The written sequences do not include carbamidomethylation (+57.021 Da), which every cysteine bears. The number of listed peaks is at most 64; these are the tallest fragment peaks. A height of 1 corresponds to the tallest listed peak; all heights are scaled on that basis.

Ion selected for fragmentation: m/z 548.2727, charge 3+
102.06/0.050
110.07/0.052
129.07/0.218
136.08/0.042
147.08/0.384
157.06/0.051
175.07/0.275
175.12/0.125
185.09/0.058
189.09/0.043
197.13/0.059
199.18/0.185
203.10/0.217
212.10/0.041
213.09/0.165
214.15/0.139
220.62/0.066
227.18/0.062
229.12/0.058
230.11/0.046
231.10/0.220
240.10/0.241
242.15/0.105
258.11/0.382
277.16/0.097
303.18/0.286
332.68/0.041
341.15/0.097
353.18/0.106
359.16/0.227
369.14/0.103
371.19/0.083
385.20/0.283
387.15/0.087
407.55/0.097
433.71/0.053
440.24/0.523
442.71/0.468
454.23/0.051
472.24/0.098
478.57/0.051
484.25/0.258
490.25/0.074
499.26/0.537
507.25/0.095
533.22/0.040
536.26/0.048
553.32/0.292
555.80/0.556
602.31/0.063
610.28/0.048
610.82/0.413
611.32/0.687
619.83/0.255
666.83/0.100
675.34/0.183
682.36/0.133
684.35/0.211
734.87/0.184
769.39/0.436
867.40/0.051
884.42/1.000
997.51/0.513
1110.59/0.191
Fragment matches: {"102.06": "imm(E)", "110.07": "imm(H)", "147.08": "a2", "157.06": "b2-H2O", "175.07": "b2", "175.12": "y1", "189.09": "int ST", "199.18": "int LI-CO", "203.10": "int TE-CO", "213.09": "int TE-H2O", "214.15": "int QL-CO", "220.62": "y3++", "227.18": "int LI", "229.12": "int ID", "231.10": "int TE", "242.15": "int QL", "258.11": "b3-H2O", "277.16": "y4++", "303.18": "y2", "332.68": "y5-H2O++", "341.15": "int TEQ-H2O", "353.18": "int EQL-H2O", "359.16": "int TEQ", "371.19": "int EQL", "385.20": "y6++", "387.15": "b4-H2O", "433.71": "y7-H2O++", "440.24": "y3", "442.71": "y7++", "472.24": "int TEQL", "490.25": "y8-H2O++", "499.26": "y8++", "533.22": "b5", "553.32": "y4", "555.80": "y9++", "610.82": "y10-H2O++", "611.32": "y10-NH3++", "619.83": "y10++", "675.34": "y11-H2O++", "682.36": "y5", "684.35": "y11++", "734.87": "y12++", "769.39": "y6", "867.40": "y7-NH3", "884.42": "y7", "997.51": "y8", "1110.59": "y9"}
Peptide call: SSTEQLIDSEIHQR
How sure: near certain, 99%
Other candidates: nothing close
Elemental formula: C67H111N21O27; Monoisotopic mass: 1641.7958 Da; Cleavages seen: 12 of 13; Observed mass: 1641.796 Da; Residues the ladder does not order: none

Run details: Sample details: run type: standard. Tandem mass spectra were obtained by HCD. Source: synthetic peptides.